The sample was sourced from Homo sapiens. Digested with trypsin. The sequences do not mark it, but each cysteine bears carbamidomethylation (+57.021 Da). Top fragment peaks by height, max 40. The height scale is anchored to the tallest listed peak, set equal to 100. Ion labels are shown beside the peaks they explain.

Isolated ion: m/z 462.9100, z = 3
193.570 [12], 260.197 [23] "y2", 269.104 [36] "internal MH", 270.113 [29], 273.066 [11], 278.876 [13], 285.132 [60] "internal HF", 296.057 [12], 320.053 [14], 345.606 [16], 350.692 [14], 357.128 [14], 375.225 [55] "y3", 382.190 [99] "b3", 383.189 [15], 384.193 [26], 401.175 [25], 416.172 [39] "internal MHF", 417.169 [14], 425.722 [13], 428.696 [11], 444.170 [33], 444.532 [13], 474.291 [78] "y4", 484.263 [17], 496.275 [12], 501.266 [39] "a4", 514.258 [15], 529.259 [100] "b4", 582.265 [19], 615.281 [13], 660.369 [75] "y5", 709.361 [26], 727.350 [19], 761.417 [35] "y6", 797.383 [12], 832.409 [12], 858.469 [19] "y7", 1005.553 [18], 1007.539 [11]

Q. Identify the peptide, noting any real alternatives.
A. IMHFPTWVDLK
Conf.: 99%